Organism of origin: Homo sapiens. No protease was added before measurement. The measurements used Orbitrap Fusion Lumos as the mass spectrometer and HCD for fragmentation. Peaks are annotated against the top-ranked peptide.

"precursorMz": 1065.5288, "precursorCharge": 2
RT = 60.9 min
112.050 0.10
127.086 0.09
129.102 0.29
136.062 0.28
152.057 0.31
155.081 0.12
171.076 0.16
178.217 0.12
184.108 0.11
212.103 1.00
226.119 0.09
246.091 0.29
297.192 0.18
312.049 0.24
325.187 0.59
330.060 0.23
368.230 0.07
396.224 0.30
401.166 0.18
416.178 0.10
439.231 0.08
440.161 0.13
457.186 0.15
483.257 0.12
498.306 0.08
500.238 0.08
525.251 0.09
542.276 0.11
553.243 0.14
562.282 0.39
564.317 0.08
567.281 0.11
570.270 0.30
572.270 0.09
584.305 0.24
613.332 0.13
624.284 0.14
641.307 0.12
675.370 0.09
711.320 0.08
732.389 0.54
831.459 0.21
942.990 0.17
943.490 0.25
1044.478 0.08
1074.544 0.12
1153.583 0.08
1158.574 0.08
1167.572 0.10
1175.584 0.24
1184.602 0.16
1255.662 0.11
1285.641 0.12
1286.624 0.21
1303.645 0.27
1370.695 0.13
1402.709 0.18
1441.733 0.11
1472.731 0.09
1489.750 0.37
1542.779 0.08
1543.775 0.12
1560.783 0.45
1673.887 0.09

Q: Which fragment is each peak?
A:
562.282 → y5
675.370 → y6
732.389 → y7
831.459 → y8
1074.544 → y10
1175.584 → y11
1303.645 → y12
1402.709 → y13
1489.750 → y14
1560.783 → y15
1673.887 → y16
942.990 → y18^2
246.091 → b2
457.186 → b4
570.270 → b5
641.307 → b6
416.178 → y4-18
1158.574 → y11-17
1285.641 → y12-18
1286.624 → y12-17
1472.731 → y14-17
1542.779 → y15-18
1543.775 → y15-17
440.161 → b4-17
553.243 → b5-17
624.284 → b6-17
711.320 → b7-17
542.276 → a5
184.108 → int. NP-28
212.103 → int. NP
325.187 → int. PNI
396.224 → int. PNIA
439.231 → int. NPNI
483.257 → int. PNIAS
943.490 → y18^2+i

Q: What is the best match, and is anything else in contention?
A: MNPNIASVQTNEVGLKQADT
Match confidence: 0.99

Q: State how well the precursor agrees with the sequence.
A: The calculated value is m/z 1065.5284, and the resulting error is +0.4 ppm.